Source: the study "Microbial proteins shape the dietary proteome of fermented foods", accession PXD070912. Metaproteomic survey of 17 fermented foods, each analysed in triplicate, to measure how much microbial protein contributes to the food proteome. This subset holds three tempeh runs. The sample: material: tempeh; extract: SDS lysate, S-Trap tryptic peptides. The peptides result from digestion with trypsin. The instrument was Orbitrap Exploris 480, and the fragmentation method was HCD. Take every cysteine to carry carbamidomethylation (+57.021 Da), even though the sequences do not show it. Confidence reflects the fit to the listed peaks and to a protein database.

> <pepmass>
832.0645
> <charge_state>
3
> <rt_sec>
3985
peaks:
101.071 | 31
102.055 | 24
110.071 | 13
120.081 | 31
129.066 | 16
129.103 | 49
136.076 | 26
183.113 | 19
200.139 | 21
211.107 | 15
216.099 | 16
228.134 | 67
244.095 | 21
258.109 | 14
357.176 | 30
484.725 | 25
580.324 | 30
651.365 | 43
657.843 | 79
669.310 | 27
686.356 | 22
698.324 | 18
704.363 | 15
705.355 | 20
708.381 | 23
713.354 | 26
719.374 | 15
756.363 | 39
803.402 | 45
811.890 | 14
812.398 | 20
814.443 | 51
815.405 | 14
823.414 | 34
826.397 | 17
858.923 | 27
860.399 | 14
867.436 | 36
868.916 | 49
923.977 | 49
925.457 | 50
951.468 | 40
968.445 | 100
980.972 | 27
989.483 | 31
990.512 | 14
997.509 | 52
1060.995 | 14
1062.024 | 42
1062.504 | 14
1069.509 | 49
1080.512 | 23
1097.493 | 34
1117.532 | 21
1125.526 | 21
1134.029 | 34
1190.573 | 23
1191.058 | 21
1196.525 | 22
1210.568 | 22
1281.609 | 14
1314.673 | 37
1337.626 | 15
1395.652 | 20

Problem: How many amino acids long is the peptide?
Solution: The peptide is 21 residues long.

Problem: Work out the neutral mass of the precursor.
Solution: From (m/z − 1.00728) × 3 we get 2493.172 Da.

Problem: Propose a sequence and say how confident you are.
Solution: LNECQLNNLNALEPDHRVESE, 99%

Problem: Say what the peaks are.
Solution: 756.363 -> y6 | 968.445 -> y8 | 484.725 -> y8++ | 1097.493 -> y9 | 1210.568 -> y10 | 1281.609 -> y11 | 1395.652 -> y12 | 698.324 -> y12++ | 811.890 -> y14++ | 868.916 -> y15++ | 925.457 -> y16++ | 989.483 -> y17++ | 1069.509 -> y18++ | 1134.029 -> y19++ | 1191.058 -> y20++ | 228.134 -> b2 | 357.176 -> b3 | 860.399 -> y15-NH3++ | 980.972 -> y17-NH3++ | 1060.995 -> y18-NH3++ | 1125.526 -> y19-NH3++ | 211.107 -> b2-NH3 | 1196.525 -> b10-NH3 | 200.139 -> a2 | 826.397 -> precursor-NH3+++ | 216.099 -> internal-NE-CO | 244.095 -> internal-NE | 101.071 -> imm(Q) | 102.055 -> imm(E) | 110.071 -> imm(H) | 812.398 -> y14++ isotope

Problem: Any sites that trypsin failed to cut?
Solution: 1, after R17.

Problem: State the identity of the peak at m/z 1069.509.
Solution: m/z 1069.509, ion y18++, the last 18 residues (CQLNNLNALEPDHRVESE), charge 2+.

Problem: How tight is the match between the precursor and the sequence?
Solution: Expected m/z 832.0591; deviation +6.5 ppm.